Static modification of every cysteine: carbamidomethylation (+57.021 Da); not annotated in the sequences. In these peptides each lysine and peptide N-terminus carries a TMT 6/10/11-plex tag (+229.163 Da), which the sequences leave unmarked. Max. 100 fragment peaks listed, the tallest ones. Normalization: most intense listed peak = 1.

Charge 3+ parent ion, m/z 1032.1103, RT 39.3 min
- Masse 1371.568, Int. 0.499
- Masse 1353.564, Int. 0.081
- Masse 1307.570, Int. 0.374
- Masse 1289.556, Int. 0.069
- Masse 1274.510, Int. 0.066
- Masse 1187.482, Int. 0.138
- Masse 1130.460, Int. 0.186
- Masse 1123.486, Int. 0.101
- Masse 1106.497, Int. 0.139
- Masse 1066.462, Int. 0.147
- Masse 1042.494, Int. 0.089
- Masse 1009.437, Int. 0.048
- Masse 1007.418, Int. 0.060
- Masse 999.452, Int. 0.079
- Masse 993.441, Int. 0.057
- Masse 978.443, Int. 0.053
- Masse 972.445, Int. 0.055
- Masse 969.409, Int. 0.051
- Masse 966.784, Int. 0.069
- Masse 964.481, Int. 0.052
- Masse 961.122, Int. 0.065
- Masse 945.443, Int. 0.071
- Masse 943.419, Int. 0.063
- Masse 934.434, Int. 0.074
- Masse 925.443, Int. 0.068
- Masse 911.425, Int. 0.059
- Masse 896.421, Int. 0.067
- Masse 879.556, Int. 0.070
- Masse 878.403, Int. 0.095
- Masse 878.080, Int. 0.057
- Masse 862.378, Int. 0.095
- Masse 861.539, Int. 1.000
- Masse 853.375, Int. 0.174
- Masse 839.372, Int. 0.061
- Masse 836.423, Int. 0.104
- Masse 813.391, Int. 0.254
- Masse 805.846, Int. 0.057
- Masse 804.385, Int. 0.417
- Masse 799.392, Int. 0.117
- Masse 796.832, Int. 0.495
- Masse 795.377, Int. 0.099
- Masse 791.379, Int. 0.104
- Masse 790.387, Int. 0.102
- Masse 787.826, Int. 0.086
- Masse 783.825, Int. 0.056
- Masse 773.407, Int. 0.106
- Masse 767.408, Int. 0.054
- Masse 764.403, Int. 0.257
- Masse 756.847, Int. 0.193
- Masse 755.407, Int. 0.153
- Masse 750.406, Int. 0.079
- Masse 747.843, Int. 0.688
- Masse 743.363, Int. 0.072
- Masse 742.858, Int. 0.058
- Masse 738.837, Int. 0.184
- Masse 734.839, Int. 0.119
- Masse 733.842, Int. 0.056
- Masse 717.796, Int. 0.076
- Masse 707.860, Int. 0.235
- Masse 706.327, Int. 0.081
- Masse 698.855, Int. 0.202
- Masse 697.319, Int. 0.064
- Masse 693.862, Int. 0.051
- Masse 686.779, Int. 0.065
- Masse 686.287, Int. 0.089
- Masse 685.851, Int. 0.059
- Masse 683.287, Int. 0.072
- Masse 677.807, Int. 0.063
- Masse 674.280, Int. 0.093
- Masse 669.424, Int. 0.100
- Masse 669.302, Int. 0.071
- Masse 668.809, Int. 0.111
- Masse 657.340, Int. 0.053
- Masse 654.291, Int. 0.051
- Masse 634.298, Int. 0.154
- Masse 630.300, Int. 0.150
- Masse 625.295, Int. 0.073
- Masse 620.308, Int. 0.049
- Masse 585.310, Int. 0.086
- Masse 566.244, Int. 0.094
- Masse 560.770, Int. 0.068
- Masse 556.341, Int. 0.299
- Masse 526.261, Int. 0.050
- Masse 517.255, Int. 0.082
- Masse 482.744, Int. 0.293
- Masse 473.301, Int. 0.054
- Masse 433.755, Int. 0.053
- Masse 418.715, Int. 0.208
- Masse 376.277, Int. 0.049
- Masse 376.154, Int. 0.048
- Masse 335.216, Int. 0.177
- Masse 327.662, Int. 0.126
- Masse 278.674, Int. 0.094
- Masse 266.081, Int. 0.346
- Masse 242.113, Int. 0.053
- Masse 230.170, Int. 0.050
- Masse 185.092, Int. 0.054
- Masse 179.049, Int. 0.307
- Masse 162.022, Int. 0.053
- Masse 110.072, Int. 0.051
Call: SRT[Phospho]LS[Phospho]QSSESGTLPSGPPGHTM[Oxidation]EVSC
Confidence: 0.55
Also possible: S[Phospho]RTLS[Phospho]QSSESGTLPSGPPGHTM[Oxidation]EVSC (0.45)
Protein: Protein NDRG2 (Ndrg2, Q9QYG0)
Observed mass: 3093.309 Da
Explained peaks (first sequence): 110.072: imm(H) | 179.049: y1 | 185.092: internal PS | 230.170: intact tag | 242.113: internal PSG | 266.081: y2 | 278.674: b3-H3PO4++ | 327.662: b3++ | 335.216: b4-H3PO4++ | 376.154: internal M[Oxidation]EV | 418.715: b5-H3PO4++ | 473.301: b2 | 482.744: b6-H3PO4++ | 526.261: b7-H3PO4++ | 556.341: b3-H3PO4 | 566.244: b7-H2O++ | 634.298: b9-H3PO4++ | 654.291: y13-CH4SO++ | 669.424: b4-H3PO4 | 674.280: b9-H2O++ | 677.807: b10-H3PO4++ | 683.287: b9++ | 686.287: y13++ | 706.327: b11-H3PO4++ | 717.796: b10-H2O++ | 756.847: b12-H3PO4++ | 767.408: b4 | 796.832: b12-H2O++ | 813.391: b13-H3PO4++ | 836.423: b5-H3PO4 | 853.375: b13-H2O++ | 862.378: b13++ | 964.481: b6-H3PO4 | 969.409: y9-CH4SO | 999.452: p-H3PO4+++ | 1066.462: y10-CH4SO | 1123.486: y11-CH4SO | 1130.460: y10 | 1187.482: y11 | 1274.510: y12 | 1307.570: y13-CH4SO | 1353.564: y13-H2O | 1371.568: y13

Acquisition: The material is from Mus musculus. The study maps protein phosphorylation in mouse liver at day 5 after partial hepatectomy, the termination phase of liver regeneration. It compares this with control liver. Samples were TMT-labelled and pooled, fractionated by high-pH reverse-phase chromatography, and phosphopeptides were enriched before LC-MS/MS. Liver lysed in 8 M urea, reduced, alkylated and trypsin-digested. Peptides TMT-labelled and pooled, fractionated by high-pH reverse-phase HPLC into 12 fractions, IMAC phosphopeptide enrichment, then LC-MS/MS on a Q Exactive Plus. Sample conditions: material: liver; extract: phosphopeptides (IMAC enrichment). Cleavage enzyme: trypsin. These are HCD spectra acquired on Q Exactive Plus.